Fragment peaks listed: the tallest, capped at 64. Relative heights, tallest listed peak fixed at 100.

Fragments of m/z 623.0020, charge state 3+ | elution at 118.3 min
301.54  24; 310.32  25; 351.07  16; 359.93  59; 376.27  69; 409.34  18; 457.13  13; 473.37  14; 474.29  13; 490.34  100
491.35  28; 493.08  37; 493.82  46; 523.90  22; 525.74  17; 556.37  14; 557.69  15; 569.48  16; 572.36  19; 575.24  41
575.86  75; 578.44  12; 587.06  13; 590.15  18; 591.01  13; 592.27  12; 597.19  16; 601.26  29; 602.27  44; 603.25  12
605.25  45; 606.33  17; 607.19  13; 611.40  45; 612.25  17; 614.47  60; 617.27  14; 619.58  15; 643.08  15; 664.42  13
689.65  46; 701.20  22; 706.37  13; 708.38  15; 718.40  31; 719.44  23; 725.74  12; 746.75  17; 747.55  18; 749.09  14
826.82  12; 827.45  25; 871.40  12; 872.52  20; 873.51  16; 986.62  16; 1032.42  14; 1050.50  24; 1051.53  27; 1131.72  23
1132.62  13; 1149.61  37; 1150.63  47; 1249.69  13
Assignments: 359.93 = y4^2 | 376.27 = y1 | 409.34 = y5^2 | 490.34 = y2 | 491.35 = y2 13C | 525.74 = b9^2 | 572.36 = b5 | 575.24 = b10^2 | 605.25 = y8^2 | 617.27 = parent-H2O^3 | 689.65 = b12^2 | 718.40 = y4 | 826.82 = y12^2 | 1050.50 = b9 | 1149.61 = b10
Top hit: LTLDESYDLVVENK(+229.16), near certain, 99%
Modified residues: a TMT 6/10/11-plex tag on K14
Monoisotopic mass: 1865.9825 Da
Matched intensity: 35%
Cleavages seen: 7 of 13
Source protein: SEC23-interacting protein (SEC23IP, Q9Y6Y8)
Residues: 631-644
Precursor neutral mass: 1865.984 Da

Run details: Sample: Homo sapiens. Experimental condition: strain: SH-SY5Y; material: cell lysate; extract: streptavidin enrichment of probe-labelled proteins. Digest: trypsin. Instrument = Orbitrap Fusion Lumos; fragmentation = CID. Fragment masses are of low resolution, good to about 0.5 m/z.